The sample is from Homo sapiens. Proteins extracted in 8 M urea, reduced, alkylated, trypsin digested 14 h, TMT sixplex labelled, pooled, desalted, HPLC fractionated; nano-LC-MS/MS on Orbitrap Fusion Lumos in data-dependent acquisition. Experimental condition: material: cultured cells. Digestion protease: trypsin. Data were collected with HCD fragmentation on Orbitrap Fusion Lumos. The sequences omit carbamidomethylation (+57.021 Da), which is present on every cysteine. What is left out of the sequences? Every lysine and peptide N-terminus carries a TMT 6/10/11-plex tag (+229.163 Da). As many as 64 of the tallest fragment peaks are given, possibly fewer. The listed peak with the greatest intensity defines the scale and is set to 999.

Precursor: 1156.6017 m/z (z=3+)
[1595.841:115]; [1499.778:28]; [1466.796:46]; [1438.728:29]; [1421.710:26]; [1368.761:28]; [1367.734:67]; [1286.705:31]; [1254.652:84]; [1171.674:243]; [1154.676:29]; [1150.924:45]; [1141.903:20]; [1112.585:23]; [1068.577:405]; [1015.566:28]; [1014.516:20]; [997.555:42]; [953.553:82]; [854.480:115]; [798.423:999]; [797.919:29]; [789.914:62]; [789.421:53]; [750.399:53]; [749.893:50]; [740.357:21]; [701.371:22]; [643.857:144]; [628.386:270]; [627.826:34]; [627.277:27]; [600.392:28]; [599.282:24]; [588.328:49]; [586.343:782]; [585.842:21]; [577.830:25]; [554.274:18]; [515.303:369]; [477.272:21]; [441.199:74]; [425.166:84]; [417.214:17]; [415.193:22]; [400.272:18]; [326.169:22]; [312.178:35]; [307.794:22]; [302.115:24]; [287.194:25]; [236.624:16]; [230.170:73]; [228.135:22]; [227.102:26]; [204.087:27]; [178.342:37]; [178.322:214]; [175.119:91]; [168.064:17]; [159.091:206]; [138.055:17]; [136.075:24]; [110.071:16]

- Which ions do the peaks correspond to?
  y(11)(2+) at 798.423; y(7)(2+) at 586.343; b(8) at 1068.577; b(3) at 515.303; b(4) at 628.386; y(7) at 1171.674; W immonium at 159.091; y(8)(2+) at 643.857; b(6) at 854.480; y(11) at 1595.841; y(1) at 175.119; b(9) at 1254.652; internal-DPPD at 425.166; b(7) at 953.553; internal-PEVD at 441.199; cleaved tag at 230.170; b(10) at 1367.734; y(11)-NH3(2+) at 789.914; y(10)(2+) isotope at 750.399; y(11)-H2O(2+) at 789.421; y(10)(2+) at 749.893; y(4) at 588.328; b(11) at 1466.796; precursor-NH3(3+) at 1150.924; y(2) at 312.178; y(8) at 1286.705; a(4) at 600.392; internal-PEVDW at 627.277; internal-PE at 227.102; b(1) at 287.194; y(7)-NH3(2+) at 577.830; internal-DW at 302.115; Y immonium at 136.075; y(9)(2+) at 701.371; internal-VQ at 228.135; internal-DIP at 326.169; internal-PEVDWI at 740.357; b(2) at 400.272; H immonium at 110.071

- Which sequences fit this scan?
    GLDIPEVDWIVQYDPPDDPKEYIHR: confident, 99%

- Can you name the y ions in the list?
  y1, y2, y4, y7, y8, y9, y10 and y11.

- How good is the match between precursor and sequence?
  The error is +0.5 ppm relative to the theoretical m/z of 1156.6011.